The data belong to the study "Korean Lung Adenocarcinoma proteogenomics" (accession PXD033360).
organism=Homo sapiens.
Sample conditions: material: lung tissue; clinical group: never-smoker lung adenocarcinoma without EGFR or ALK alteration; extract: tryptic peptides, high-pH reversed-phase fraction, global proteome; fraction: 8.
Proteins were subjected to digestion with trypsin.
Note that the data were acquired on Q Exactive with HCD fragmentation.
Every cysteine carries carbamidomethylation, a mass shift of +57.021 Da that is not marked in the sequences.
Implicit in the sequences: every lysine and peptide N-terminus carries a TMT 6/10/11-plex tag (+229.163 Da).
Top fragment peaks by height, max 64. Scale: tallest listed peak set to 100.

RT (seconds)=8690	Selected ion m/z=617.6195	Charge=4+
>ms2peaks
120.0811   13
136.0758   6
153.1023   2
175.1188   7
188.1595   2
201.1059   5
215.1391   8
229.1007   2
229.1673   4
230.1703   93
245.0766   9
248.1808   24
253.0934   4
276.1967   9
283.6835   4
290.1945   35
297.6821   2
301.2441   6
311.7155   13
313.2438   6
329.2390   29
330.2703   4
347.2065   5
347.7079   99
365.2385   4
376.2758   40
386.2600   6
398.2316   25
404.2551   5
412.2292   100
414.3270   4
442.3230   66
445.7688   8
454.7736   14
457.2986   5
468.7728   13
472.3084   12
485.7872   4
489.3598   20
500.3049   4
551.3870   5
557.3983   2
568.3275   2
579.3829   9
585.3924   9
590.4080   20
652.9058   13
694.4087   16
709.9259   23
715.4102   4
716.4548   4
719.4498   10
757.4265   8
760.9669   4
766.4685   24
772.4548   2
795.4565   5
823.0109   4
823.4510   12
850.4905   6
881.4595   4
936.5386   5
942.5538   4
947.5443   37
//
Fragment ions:
* 376.2758 = y1 +K
* 489.3598 = y2 +L
* 590.4080 = y3 +T
* 719.4498 = y4 +E
* 850.4905 = y5 +M
* 947.5443 = y6 +P
* 652.9058 = y7(2+) +K
* 709.9259 = y8(2+) +N
* 766.4685 = y9(2+) +L
* 823.0109 = y10(2+) +I
* 329.2390 = b1 +V
* 442.3230 = b2 +L
* 579.3829 = b3 +H
* 290.1945 = b3(2+)
* 694.4087 = b4 +D
* 347.7079 = b4(2+)
* 823.4510 = b5 +E
* 412.2292 = b5(2+)
* 936.5386 = b6 +I
* 468.7728 = b6(2+)
* 760.9669 = b9(2+) +LNK
* 301.2441 = a1
* 414.3270 = a2
* 551.3870 = a3
* 795.4565 = a5
* 201.1059 = int PM-CO
* 215.1391 = int TL
* 229.1007 = int PM
* 245.0766 = int DE
* 253.0934 = int HD
* 472.3084 = int NK
* 585.3924 = int LNK
* 230.1703 = cleaved tag
Candidate: VLHDEILNKPMETLK [firm]
PTMs: only the fixed ones; Precursor mass error: +0.0 ppm; Protein match: UDP-N-acetylglucosamine transporter (SLC35A3, Q9Y2D2); Neutral mass: 2466.449 Da; Order not fixed by the main ion series: none